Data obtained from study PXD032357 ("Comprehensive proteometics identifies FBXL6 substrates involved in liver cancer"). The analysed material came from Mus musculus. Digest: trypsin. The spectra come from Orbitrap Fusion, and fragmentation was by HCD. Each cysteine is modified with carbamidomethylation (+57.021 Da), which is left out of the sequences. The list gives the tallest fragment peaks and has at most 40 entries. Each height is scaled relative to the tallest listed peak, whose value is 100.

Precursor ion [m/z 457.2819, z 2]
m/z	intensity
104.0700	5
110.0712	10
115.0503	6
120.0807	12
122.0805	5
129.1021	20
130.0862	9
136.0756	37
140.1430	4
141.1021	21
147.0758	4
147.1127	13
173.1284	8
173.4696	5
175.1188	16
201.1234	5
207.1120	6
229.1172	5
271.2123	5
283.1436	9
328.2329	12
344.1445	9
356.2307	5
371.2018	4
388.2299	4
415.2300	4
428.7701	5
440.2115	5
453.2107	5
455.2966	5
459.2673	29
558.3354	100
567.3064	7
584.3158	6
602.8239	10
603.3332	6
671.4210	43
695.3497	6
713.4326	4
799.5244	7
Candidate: K(gg)LVANVR
Confidence: 0.99
Other contenders: none close
Modified residues: a diglycine remnant of ubiquitin on K1 | Formula: C39H72N14O11 | Precursor error: -1.4 ppm | Cleavages seen: 5 of 6 | Observed mass: 912.549 Da | Residues whose order the peaks leave open: N5-V6
Ion assignments: [(175.1188, "y1"), (388.2299, "y3"), (459.2673, "y4"), (558.3354, "y5"), (671.4210, "y6"), (356.2307, "b2"), (455.2966, "b3"), (371.2018, "y3-NH3"), (328.2329, "a2")]